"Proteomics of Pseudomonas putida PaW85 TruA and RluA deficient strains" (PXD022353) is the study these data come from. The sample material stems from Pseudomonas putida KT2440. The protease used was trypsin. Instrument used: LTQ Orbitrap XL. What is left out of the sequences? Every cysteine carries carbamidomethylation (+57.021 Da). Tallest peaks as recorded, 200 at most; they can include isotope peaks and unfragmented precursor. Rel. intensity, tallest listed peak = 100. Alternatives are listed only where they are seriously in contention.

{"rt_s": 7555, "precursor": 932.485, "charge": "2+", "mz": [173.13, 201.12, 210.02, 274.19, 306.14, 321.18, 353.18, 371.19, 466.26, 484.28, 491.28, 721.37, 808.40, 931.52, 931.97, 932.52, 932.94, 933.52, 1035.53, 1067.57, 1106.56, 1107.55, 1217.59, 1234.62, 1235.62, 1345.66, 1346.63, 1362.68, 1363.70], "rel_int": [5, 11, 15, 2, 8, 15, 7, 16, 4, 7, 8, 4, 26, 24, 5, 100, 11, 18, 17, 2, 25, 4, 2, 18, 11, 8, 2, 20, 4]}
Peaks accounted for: {"321.18": "y_3 +SSK", "491.28": "y_5 +GL", "721.37": "y_7 +TE", "808.40": "y_8 +S", "1035.53": "y_10 +NI", "1106.56": "y_11 +A", "1234.62": "y_12 +Q", "1362.68": "y_13 +Q", "201.12": "b_2 +SL", "1217.59": "y_12-NH3", "1345.66": "y_13-NH3", "371.19": "b_4-H2O", "484.28": "b_5-H2O", "173.13": "a_2", "1235.62": "y_12 isotope"}
Best hit: SLSTLQQANISTEGLSSK
Chance of being right: 99%
Modified residues: none
Chemical formula: C77H134N22O31
Explained intensity: 48%
Backbone bonds with an ion: 9 of 17
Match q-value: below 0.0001
Protein's organism: Pseudomonas putida
Order taken from the database: S1-L2, S3-L5, N9-I10, T12-E13, G14-L15, S16-K18